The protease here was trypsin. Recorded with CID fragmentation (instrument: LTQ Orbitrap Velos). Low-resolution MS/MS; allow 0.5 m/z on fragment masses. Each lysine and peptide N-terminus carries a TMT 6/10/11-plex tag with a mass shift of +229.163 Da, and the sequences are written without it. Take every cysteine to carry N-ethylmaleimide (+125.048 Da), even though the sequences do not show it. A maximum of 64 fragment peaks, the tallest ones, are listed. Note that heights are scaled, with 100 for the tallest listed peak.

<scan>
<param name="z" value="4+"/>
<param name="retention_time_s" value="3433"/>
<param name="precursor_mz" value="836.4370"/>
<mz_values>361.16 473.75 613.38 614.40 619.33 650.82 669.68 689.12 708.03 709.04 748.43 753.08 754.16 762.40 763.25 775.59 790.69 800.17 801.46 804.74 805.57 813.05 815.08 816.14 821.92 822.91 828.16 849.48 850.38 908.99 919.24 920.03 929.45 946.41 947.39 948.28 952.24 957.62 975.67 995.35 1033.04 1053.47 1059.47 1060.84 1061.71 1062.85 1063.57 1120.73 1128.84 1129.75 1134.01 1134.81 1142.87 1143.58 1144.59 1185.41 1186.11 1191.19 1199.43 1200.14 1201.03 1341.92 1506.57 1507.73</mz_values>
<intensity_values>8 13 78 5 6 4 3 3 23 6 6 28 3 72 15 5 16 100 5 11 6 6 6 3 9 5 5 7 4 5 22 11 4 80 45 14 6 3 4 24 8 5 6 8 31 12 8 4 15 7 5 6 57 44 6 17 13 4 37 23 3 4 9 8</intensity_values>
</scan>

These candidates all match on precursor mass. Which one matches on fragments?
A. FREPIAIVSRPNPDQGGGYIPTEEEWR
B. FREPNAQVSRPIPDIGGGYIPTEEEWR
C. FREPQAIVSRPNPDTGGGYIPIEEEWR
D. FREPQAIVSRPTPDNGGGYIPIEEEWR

Answer: B
Count the b and y ions that match: 24 for A, 26 for B, 11 for C and 6 for D.

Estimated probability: 99%
Ions assigned:
b20+++	800.17
y7	946.41
b14+++	613.38
b19+++	762.40
b19++	1142.87
y7 isotope	947.39
b20++	1199.43
y21++	1200.14
b10++ or b18+++	708.03
b14++	919.24
y7++	473.75
y13	1506.57
b18++	1060.84
b17++	1033.04
y13 isotope	1507.73
y2	361.16
y6	849.48
y8	1059.47
b12++	813.05
y5	748.43
y4	619.33
b15++	975.67
y6 isotope	850.38
y7-NH3	929.45